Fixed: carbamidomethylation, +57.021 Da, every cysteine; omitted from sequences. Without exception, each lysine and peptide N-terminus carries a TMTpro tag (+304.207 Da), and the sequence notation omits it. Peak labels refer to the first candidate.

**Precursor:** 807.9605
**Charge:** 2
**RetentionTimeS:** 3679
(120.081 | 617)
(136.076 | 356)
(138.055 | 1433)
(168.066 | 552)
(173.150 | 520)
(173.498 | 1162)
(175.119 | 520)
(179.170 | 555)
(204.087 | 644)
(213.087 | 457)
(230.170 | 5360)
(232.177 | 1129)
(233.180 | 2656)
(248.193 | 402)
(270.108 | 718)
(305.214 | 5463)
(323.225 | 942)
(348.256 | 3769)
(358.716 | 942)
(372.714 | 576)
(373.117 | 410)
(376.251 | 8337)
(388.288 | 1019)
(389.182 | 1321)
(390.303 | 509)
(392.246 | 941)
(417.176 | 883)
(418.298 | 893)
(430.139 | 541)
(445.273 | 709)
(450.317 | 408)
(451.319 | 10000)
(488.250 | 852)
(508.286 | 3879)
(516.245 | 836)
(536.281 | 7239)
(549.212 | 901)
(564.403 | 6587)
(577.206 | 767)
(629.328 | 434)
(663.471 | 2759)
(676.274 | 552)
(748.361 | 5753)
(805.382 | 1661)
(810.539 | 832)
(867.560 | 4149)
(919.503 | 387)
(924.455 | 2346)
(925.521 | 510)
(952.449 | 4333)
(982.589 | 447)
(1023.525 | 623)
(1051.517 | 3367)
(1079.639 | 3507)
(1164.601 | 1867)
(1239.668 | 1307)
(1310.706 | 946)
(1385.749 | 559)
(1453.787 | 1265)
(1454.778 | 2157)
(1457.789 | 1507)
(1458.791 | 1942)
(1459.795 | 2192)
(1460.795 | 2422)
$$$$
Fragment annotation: 451.319 is y1+; 376.251 is b1+; 536.281 is b2+; 564.403 is y2+; 748.361 is b4+; 305.214 is intact tag; 952.449 is b6+; 867.560 is y5+; 508.286 is a2+; 348.256 is a1+; 1079.639 is y7+; 1051.517 is b7+; 663.471 is y3+; 924.455 is a6+; 1164.601 is b8+; 805.382 is b5+; 1239.668 is y8+; 417.176 is int(PDGF); 516.245 is int(PDGFV); 810.539 is y4+; 270.108 is int(PDG); 1023.525 is a7+; 120.081 is imm. F; 430.139 is int(CPDG); 213.087 is int(PD); 982.589 is y6+; 629.328 is int(PDGFVL); 373.117 is int(CPD)
Shortlist:
- ACPDGFVLK 99%
Elemental formula: C61[13C]14H121N13[15N]4O19S | Taxon: Rattus norvegicus | Order taken from the database: none

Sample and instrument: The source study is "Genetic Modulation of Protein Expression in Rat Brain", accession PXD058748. The analysed material came from Rattus norvegicus. Recorded for this sample: material: whole brain. Proteolytic enzyme: trypsin. Acquisition details: instrument Orbitrap Fusion, fragmentation HCD.